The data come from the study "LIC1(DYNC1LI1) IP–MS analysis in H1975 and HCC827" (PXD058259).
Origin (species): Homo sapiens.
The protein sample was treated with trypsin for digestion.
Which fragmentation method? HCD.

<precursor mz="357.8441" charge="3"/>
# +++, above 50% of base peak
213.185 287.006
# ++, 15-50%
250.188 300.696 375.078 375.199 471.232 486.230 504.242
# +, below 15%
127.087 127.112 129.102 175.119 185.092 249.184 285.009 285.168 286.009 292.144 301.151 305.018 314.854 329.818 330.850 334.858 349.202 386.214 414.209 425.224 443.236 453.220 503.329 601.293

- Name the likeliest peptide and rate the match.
  RGAEGPEAER (secure)

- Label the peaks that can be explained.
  [(471.232, "b5"), (375.199, "y3"), (486.230, "y4-H2O"), (504.242, "y4"), (414.209, "b4"), (453.220, "b5-H2O"), (386.214, "a4"), (175.119, "y1"), (443.236, "a5"), (301.151, "y5²⁺"), (601.293, "y5"), (285.168, "b3"), (292.144, "y5-H2O²⁺")]

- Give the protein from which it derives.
  Plakophilin-3 (PKP3, Q9Y446), residues 31 to 40.

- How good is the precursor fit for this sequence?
  0.0 ppm, based on a calculated m/z of 357.8441.

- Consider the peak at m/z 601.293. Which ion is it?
  The peak at m/z 601.293 belongs to y5, i.e. the last 5 residues (PEAER), charge 1+.

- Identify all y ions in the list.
  y1, y3, y4 and y5.